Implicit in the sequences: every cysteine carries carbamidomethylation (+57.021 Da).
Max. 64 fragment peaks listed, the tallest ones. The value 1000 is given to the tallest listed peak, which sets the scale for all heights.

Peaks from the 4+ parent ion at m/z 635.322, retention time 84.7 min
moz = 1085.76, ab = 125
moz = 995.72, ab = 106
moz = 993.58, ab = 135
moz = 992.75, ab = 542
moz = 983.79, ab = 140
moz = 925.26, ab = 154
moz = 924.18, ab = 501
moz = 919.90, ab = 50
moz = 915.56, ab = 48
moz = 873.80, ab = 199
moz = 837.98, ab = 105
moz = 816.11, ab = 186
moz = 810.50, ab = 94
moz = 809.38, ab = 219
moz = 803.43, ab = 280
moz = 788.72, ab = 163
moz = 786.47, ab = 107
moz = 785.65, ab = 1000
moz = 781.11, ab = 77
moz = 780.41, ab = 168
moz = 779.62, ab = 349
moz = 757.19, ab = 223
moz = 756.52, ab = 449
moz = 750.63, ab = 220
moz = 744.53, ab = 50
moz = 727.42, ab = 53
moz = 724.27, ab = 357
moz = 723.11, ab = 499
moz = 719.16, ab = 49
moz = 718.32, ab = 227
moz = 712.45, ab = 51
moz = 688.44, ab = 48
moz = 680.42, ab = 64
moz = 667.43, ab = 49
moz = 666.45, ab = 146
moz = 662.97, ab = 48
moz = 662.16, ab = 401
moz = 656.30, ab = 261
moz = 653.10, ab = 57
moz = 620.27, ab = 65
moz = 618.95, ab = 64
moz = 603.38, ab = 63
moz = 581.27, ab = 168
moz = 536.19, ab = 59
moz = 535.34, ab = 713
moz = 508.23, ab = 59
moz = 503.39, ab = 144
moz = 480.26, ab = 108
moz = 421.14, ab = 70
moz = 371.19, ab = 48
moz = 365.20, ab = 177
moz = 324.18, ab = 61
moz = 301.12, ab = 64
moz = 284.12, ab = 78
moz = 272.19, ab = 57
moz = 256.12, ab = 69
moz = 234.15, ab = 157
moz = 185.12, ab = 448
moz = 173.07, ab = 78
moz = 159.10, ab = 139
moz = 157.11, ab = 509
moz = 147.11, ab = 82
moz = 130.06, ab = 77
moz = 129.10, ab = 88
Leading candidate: LASPWHTDADLGRPIEVVTDMSK
Probability: 0.99
Theoretical neutral mass: 2537.2584 Da | Bond coverage: 15 of 22 | Protein match: SDR family oxidoreductase (N4G62_12670, A0ABU5LSG5) | Residues: 301-323 | Order taken from the database: D8-D10, G12-V17
Annotation: y1-H2O = 129.10 | y1 = 147.11 | a2 = 157.11 | immonium W = 159.10 | b2 = 185.12 | y2 = 234.15 | b3 = 272.19 | y3 = 365.20 | y4 = 480.26 | y5 = 581.27 | y18+++ = 662.16 | y12++ = 666.45 | y6 = 680.42 | y13++ = 723.11 | y20+++ = 756.52 | y21+++ = 785.65 | y22+++ = 809.38 | y15++ or b15++ = 816.11 | y16++ = 873.80 | y17++ = 924.18 | y18++ = 992.75 | y19++ = 1085.76

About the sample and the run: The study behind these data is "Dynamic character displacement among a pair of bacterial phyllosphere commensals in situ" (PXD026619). Species listed for the study: Rhizobium sp. Leaf68 and Sphingomonas sp. Leaf257. Proteolysis was carried out with trypsin. Acquired on Orbitrap Fusion with HCD. Fragment m/z values are accurate only to about 0.5.